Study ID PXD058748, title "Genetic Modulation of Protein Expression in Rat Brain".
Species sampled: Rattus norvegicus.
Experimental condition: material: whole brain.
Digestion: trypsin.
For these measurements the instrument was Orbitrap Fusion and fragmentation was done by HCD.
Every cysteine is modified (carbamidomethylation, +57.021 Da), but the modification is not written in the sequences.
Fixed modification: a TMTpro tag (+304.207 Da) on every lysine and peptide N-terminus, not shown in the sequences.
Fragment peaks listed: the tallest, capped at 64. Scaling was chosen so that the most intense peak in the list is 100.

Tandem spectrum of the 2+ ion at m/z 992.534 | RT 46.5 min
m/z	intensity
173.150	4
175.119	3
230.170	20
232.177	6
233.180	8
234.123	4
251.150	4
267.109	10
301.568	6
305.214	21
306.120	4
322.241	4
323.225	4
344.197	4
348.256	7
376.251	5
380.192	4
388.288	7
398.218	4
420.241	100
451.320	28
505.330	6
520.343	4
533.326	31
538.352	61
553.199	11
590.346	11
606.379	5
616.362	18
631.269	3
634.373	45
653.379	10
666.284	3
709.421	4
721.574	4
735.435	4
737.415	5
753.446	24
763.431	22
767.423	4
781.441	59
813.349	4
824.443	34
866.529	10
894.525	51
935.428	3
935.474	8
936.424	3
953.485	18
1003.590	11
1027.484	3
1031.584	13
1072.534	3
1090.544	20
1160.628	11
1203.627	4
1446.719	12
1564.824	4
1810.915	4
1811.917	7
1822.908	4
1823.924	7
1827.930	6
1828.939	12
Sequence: DLTFLHEGNDSK
Est. probability: 99%
Chemical formula: C75[13C]14H140N18[15N]4O28 | Monoisotopic mass: 1983.0559 Da | Source protein: Rap guanine nucleotide exchange factor 2 (Rapgef2, F1M386) | Position in protein: 876-887 | Species: Rattus norvegicus | Order not fixed by the main ion series: none
Labelled peaks:
int(LH): 251.150
int(HE): 267.109
cleaved tag: 305.214
int(LHE): 380.192
int(FLH): 398.218
b1: 420.241
y1: 451.320
a2: 505.330
y2-H2O: 520.343
b2: 533.326
y2: 538.352
a3: 606.379
b3-H2O: 616.362
b3: 634.373
y3: 653.379
a4: 753.446
b4-H2O: 763.431
y4: 767.423
b4: 781.441
y5: 824.443
a5: 866.529
b5: 894.525
y6-H2O: 935.474
y6: 953.485
a6: 1003.590
b6: 1031.584
y7-H2O: 1072.534
y7: 1090.544
b7: 1160.628
y8: 1203.627
b10: 1446.719
y11: 1564.824